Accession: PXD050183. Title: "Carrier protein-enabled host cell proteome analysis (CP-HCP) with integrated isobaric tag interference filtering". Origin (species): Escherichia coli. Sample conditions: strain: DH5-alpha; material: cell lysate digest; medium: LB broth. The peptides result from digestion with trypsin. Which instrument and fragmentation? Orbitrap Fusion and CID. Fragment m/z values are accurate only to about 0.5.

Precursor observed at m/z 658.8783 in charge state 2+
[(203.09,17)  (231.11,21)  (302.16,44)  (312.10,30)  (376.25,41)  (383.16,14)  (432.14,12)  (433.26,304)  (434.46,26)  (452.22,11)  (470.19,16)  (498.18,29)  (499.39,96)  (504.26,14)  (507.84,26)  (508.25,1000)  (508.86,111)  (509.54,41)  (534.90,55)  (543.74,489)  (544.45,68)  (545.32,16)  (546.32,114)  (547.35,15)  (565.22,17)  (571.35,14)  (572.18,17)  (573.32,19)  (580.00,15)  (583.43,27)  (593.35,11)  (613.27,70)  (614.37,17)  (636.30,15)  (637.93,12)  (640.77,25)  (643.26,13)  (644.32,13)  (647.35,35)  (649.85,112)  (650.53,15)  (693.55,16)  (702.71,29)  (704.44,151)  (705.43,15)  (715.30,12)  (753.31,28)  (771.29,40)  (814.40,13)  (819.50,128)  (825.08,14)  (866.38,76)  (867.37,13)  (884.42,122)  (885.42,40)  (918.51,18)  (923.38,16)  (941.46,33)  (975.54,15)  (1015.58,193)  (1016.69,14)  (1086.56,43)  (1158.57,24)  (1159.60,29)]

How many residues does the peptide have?
A total of 11 residues.

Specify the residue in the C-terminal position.
That is lysine (K).

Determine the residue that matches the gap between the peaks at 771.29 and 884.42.
The two peaks differ by 113.13; this matches leucine or isoleucine (L/I), residue mass 113.08.

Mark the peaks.
231.11 [b2]; 302.16 [b3]; 376.25 [y1]; 433.26 [y2]; 498.18 [b5]; 499.39 [y8-H2O^2]; 508.25 [y8^2]; 534.90 [y9-H2O^2]; 543.74 [y9^2]; 546.32 [y3]; 547.35 [y3 13C]; 613.27 [b6]; 614.37 [b6 13C]; 647.35 [y4]; 649.85 [parent-H2O^2]; 704.44 [y5]; 705.43 [y5 13C]; 753.31 [b8-H2O]; 771.29 [b8]; 819.50 [y6]; 866.38 [b9-H2O]; 867.37 [b9-H2O 13C]; 884.42 [b9]; 885.42 [b9 13C]; 941.46 [b10]; 1015.58 [y8]; 1016.69 [y8 13C]; 1086.56 [y9]

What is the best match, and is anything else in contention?
MVAPVDGTIGK(tmt)
ID confidence: almost certain